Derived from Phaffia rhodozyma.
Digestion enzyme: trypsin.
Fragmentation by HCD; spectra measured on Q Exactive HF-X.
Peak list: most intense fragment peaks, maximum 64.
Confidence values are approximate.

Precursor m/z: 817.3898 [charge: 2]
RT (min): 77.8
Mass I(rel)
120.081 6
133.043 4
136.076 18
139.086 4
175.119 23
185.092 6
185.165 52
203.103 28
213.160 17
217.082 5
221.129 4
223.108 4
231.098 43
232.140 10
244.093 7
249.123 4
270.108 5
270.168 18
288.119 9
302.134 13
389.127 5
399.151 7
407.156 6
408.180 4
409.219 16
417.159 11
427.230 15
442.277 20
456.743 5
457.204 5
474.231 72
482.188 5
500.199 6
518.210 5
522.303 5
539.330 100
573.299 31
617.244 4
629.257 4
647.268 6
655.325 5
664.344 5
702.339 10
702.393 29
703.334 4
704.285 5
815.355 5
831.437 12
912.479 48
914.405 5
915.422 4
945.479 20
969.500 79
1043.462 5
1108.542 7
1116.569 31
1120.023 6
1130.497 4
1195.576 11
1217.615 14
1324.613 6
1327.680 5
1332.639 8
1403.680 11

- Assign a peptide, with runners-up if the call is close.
  TEADTFGPLEVPSDR
How sure: confident, 99%

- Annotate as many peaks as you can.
  175.119 y1, 474.231 y4, 573.299 y5, 702.339 y6, 912.479 y8, 456.743 y8^2+, 969.500 y9, 1116.569 y10, 1217.615 y11, 1332.639 y12, 1403.680 y13, 231.098 b2, 302.134 b3, 417.159 b4, 518.210 b5, 457.204 y4-17, 399.151 b4-18, 500.199 b5-18, 647.268 b6-18, 704.285 b7-18, 1043.462 b10-18, 203.103 a2, 185.092 internal PS, 217.082 internal DT, 221.129 internal TF-28, 249.123 internal TF, 270.108 internal ADT-18, 288.119 internal ADT, 120.081 F immonium

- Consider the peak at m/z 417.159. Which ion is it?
  The annotation at m/z 417.159 is b4, which stands for the first 4 residues (TEAD), charge 1+.